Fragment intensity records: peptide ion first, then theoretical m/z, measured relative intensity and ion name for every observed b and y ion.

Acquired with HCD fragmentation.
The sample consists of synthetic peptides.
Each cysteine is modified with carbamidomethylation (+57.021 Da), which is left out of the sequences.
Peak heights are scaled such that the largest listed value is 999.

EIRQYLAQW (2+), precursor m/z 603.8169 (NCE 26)
(205.097 490) <y1>
(243.134 20) <b2>
(333.156 190) <y2>
(345.682 30) <b5^2+>
(399.235 40) <b3>
(402.224 80) <b6^2+>
(404.193 70) <y3>
(437.743 90) <b7^2+>
(501.772 90) <b8^2+>
(527.294 30) <b4>
(690.357 170) <b5>
(803.441 569) <b6>
(874.478 799) <b7>
(964.500 50) <y7>
(1002.537 999) <b8>

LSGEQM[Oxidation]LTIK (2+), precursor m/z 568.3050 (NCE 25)
(147.113 240) <y1>
(201.123 639) <b2>
(258.145 40) <b3>
(260.197 150) <y2>
(361.245 210) <y3>
(375.215 80) <y6^2+>
(387.187 110) <b4>
(439.736 40) <y7^2+>
(468.247 350) <y8^2+>
(474.329 110) <y4>
(511.763 869) <y9^2+>
(515.246 30) <b5>
(621.364 190) <y5>
(662.281 50) <b6>
(749.423 400) <y6>
(775.365 40) <b7>
(876.413 50) <b8>
(878.465 110) <y7>
(935.487 999) <y8>
(989.497 30) <b9>
(1022.519 609) <y9>

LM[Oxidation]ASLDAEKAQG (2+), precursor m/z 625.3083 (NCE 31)
(204.098 150) <y2>
(261.127 999) <b2>
(275.135 80) <y3>
(332.164 490) <b3>
(403.230 330) <y4>
(416.214 10) <y8^2+>
(419.196 190) <b4>
(488.244 30) <b9^2+>
(495.249 10) <y10^2+>
(523.763 50) <b10^2+>
(532.273 300) <y5>
(568.766 90) <y11^2+>
(587.792 60) <b11^2+>
(603.310 300) <y6>
(647.307 70) <b6>
(718.337 480) <y7>
(831.421 300) <y8>
(847.387 50) <b8>
(918.453 360) <y9>
(975.482 20) <b9>
(989.490 809) <y10>
(1046.519 80) <b10>
(1136.525 60) <y11>

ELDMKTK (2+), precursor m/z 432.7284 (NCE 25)
(147.113 160) <y1>
(243.134 100) <b2>
(248.160 220) <y2>
(254.152 100) <y4^2+>
(311.665 230) <y5^2+>
(358.161 30) <b3>
(368.207 160) <y6^2+>
(376.255 230) <y3>
(507.296 430) <y4>
(622.323 999) <y5>
(718.344 110) <b6>
(735.407 90) <y6>

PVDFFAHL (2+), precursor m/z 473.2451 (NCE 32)
(132.102 160) <y1>
(197.128 250) <b2>
(269.161 999) <y2>
(312.155 270) <b3>
(340.198 210) <y3>
(487.266 190) <y4>
(634.335 180) <y5>
(749.362 629) <y6>
(848.430 380) <y7>

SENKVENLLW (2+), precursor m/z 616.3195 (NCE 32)
(205.097 999) <y1>
(217.082 160) <b2>
(318.181 370) <y2>
(331.125 30) <b3>
(344.169 20) <b6^2+>
(401.190 110) <b7^2+>
(457.733 60) <b8^2+>
(459.220 110) <b4>
(558.288 190) <b5>
(687.331 170) <b6>
(801.374 619) <b7>
(914.458 639) <b8>
(1015.557 40) <y8>
(1027.542 190) <b9>

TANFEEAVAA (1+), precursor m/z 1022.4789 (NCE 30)
(161.092 74) <y2>
(173.092 305) <b2>
(287.135 988) <b3>
(434.203 789) <b4>
(563.246 494) <b5>
(692.289 589) <b6>
(763.326 999) <b7>
(862.394 421) <b8>

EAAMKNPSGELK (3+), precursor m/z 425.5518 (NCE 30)
(147.113 420) <y1>
(201.087 120) <b2>
(260.197 729) <y2>
(315.676 779) <y6^2+>
(389.239 30) <y3>
(436.745 270) <y8^2+>
(446.261 779) <y4>
(502.266 170) <y9^2+>
(533.293 669) <y5>
(537.784 170) <y10^2+>
(573.303 90) <y11^2+>
(630.346 999) <y6>
(744.389 410) <y7>
(872.484 150) <y8>

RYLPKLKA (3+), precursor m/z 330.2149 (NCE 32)
(218.150 250) <y2>
(278.694 40) <y5^2+>
(320.172 999) <b2>
(331.234 110) <y3>
(433.256 490) <b3>
(459.329 100) <y4>
(530.309 30) <b4>
(556.382 60) <y5>
(658.404 140) <b5>